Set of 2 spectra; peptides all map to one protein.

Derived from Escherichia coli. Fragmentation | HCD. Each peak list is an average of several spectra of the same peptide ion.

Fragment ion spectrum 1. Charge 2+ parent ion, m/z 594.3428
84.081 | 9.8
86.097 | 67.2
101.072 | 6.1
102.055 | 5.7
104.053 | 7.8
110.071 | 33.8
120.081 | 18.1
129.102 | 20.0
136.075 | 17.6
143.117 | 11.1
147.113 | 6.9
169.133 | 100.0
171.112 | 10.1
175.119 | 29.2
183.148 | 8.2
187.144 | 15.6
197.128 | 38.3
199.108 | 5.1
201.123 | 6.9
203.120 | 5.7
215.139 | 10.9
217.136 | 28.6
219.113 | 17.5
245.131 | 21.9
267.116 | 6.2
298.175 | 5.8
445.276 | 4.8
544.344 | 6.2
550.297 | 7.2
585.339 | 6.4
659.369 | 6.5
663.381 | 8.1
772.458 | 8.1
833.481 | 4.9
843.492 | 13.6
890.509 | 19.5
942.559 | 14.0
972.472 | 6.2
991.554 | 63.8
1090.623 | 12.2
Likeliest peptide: PVTGGLIFIDR
ID confidence: confident, 99%
Fragment assignments:
84.081 | 9.8 <none>
86.097 | 67.2 <immonium L/I>
101.072 | 6.1 <none>
102.055 | 5.7 <none>
104.053 | 7.8 <none>
110.071 | 33.8 <none>
120.081 | 18.1 <immonium F>
129.102 | 20.0 <none>
136.075 | 17.6 <none>
143.117 | 11.1 <int. GL-CO>
147.113 | 6.9 <none>
169.133 | 100.0 <a2>
171.112 | 10.1 <int. GL>
175.119 | 29.2 <y1>
183.148 | 8.2 <none>
187.144 | 15.6 <none>
197.128 | 38.3 <b2>
199.108 | 5.1 <none>
201.123 | 6.9 <int. VT>
203.120 | 5.7 <none>
215.139 | 10.9 <none>
217.136 | 28.6 <none>
219.113 | 17.5 <none>
245.131 | 21.9 <none>
267.116 | 6.2 <none>
298.175 | 5.8 <b3>
445.276 | 4.8 <none>
544.344 | 6.2 <none>
550.297 | 7.2 <y4>
585.339 | 6.4 <precursor-H2O++>
659.369 | 6.5 <none>
663.381 | 8.1 <y5>
772.458 | 8.1 <none>
833.481 | 4.9 <y7>
843.492 | 13.6 <none>
890.509 | 19.5 <y8>
942.559 | 14.0 <none>
972.472 | 6.2 <none>
991.554 | 63.8 <y9>
1090.623 | 12.2 <y10>

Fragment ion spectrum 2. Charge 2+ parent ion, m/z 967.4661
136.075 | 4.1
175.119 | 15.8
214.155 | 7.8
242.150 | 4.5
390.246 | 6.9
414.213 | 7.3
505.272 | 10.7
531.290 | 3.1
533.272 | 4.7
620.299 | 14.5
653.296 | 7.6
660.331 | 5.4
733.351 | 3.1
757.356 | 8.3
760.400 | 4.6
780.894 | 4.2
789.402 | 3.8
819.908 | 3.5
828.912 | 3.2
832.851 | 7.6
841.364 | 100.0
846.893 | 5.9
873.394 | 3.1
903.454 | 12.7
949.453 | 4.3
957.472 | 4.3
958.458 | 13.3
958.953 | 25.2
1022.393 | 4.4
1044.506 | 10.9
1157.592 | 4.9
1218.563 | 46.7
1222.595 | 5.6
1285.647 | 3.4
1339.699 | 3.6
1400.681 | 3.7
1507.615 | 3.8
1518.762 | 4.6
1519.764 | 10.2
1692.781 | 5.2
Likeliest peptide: QIYEDQLSSLHN(+0.98)DSKR
ID confidence: confident, 99%
Fragment assignments:
136.075 | 4.1 <immonium Y>
175.119 | 15.8 <y1>
214.155 | 7.8 <a2>
242.150 | 4.5 <b2>
390.246 | 6.9 <y3>
414.213 | 7.3 <none>
505.272 | 10.7 <y4>
531.290 | 3.1 <none>
533.272 | 4.7 <none>
620.299 | 14.5 <y5>
653.296 | 7.6 <none>
660.331 | 5.4 <none>
733.351 | 3.1 <none>
757.356 | 8.3 <y6>
760.400 | 4.6 <none>
780.894 | 4.2 <none>
789.402 | 3.8 <none>
819.908 | 3.5 <none>
828.912 | 3.2 <none>
832.851 | 7.6 <none>
841.364 | 100.0 <none>
846.893 | 5.9 <y14++>
873.394 | 3.1 <b7-NH3>
903.454 | 12.7 <none>
949.453 | 4.3 <none>
957.472 | 4.3 <y8>
958.458 | 13.3 <precursor-H2O++>
958.953 | 25.2 <precursor-NH3++>
1022.393 | 4.4 <none>
1044.506 | 10.9 <y9>
1157.592 | 4.9 <y10>
1218.563 | 46.7 <none>
1222.595 | 5.6 <none>
1285.647 | 3.4 <y11>
1339.699 | 3.6 <none>
1400.681 | 3.7 <y12>
1507.615 | 3.8 <none>
1518.762 | 4.6 <none>
1519.764 | 10.2 <none>
1692.781 | 5.2 <y14>

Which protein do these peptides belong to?
Sulfate adenylyltransferase subunit 1 (cysN, P23845).

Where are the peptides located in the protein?
QIYEDQLSSLHNDSKR (53-68), PVTGGLIFIDR (413-423).

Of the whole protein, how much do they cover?
The covered part amounts to 27 of 475 residues (6%).